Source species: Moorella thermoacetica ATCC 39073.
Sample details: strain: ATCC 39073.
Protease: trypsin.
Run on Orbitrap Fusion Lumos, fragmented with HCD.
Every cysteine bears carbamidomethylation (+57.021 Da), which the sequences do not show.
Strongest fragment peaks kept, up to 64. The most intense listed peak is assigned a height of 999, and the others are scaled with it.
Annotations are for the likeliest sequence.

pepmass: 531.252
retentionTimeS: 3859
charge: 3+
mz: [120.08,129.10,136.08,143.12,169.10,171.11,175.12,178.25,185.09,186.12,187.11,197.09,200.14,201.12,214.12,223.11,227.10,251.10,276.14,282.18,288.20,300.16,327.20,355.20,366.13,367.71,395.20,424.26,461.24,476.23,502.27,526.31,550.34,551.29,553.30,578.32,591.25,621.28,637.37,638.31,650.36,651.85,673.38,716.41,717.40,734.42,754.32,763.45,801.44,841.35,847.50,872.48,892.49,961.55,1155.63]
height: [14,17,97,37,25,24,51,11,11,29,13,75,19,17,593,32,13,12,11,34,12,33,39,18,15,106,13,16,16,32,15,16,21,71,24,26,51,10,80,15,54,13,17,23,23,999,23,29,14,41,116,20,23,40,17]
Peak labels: 175.12 is y1 +R | 476.23 is y3 +WD | 591.25 is y4 +D | 754.32 is y5 +Y | 841.35 is y6 +S | 638.31 is b6 | 621.28 is b6-NH3 | 136.08 is immonium Y
Rank 1: QLHAMGISYDWDR
Match confidence: 90%
Next best: none close
Elemental formula: C70H102N20O21S; Monoisotopic mass: 1590.7249 Da; Intensity explained: 10%; Bonds covered: 6 of 12; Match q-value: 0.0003
Apparently also in the isolation window: YSDVPEKFPSVAQFHTLR (4+), giving 251.10 is b2 | 288.20 is y2 | 366.13 is b3 | 526.31 is y4 | 673.38 is y5 | 801.44 is y6 | 872.48 is y7 | 1155.63 is y10